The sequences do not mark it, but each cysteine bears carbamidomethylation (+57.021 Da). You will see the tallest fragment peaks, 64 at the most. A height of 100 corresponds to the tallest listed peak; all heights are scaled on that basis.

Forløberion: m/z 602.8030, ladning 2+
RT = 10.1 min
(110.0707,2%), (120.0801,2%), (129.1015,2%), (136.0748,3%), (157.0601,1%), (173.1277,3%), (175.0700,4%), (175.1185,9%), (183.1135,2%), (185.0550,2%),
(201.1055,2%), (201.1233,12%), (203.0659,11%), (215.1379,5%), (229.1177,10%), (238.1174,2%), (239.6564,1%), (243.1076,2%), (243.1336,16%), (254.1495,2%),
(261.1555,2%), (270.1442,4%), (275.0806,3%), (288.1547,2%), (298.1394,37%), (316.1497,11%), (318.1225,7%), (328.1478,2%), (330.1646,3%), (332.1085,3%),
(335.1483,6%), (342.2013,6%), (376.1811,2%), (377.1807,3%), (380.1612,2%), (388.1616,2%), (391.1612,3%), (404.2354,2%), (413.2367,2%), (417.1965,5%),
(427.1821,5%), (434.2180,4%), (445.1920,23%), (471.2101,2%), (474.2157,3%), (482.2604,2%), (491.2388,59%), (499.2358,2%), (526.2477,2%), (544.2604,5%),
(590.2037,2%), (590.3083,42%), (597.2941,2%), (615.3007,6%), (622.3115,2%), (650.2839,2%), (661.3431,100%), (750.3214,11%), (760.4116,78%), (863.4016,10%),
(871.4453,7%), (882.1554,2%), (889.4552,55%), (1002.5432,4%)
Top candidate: DSLEVAVGVCR (99%)
PTMs: only the fixed ones
Error: -0.3 ppm
Explained intensity: 87%
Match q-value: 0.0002
Order taken from the database: D1-S2
Assignments:
(110.0707,2%) <n/a>, (120.0801,2%) <n/a>, (129.1015,2%) <n/a>, (136.0748,3%) <n/a>, (157.0601,1%) <n/a>, (173.1277,3%) <internal SL-CO>, (175.0700,4%) <a2>, (175.1185,9%) <y1>, (183.1135,2%) <internal SL-H2O>, (185.0550,2%) <b2-H2O>,
(201.1055,2%) <n/a>, (201.1233,12%) <internal SL>, (203.0659,11%) <b2>, (215.1379,5%) <internal LE-CO>, (229.1177,10%) <internal EV>, (238.1174,2%) <n/a>, (239.6564,1%) <n/a>, (243.1076,2%) <n/a>, (243.1336,16%) <internal LE>, (254.1495,2%) <n/a>,
(261.1555,2%) <n/a>, (270.1442,4%) <n/a>, (275.0806,3%) <n/a>, (288.1547,2%) <a3>, (298.1394,37%) <b3-H2O>, (316.1497,11%) <b3>, (318.1225,7%) <y2-NH3>, (328.1478,2%) <n/a>, (330.1646,3%) <internal SLE>, (332.1085,3%) <n/a>,
(335.1483,6%) <y2>, (342.2013,6%) <internal LEV>, (376.1811,2%) <n/a>, (377.1807,3%) <n/a>, (380.1612,2%) <n/a>, (388.1616,2%) <n/a>, (391.1612,3%) <n/a>, (404.2354,2%) <n/a>, (413.2367,2%) <internal LEVA>, (417.1965,5%) <a4>,
(427.1821,5%) <b4-H2O>, (434.2180,4%) <y3>, (445.1920,23%) <b4>, (471.2101,2%) <n/a>, (474.2157,3%) <y4-NH3>, (482.2604,2%) <n/a>, (491.2388,59%) <y4>, (499.2358,2%) <n/a>, (526.2477,2%) <b5-H2O>, (544.2604,5%) <b5>,
(590.2037,2%) <n/a>, (590.3083,42%) <y5>, (597.2941,2%) <n/a>, (615.3007,6%) <b6>, (622.3115,2%) <n/a>, (650.2839,2%) <n/a>, (661.3431,100%) <y6>, (750.3214,11%) <n/a>, (760.4116,78%) <y7>, (863.4016,10%) <n/a>,
(871.4453,7%) <y8-H2O>, (882.1554,2%) <n/a>, (889.4552,55%) <y8>, (1002.5432,4%) <y9>

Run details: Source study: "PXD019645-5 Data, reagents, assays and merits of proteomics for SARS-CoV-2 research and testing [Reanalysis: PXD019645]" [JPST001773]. Enzyme: trypsin. Data were collected on Orbitrap Fusion Lumos.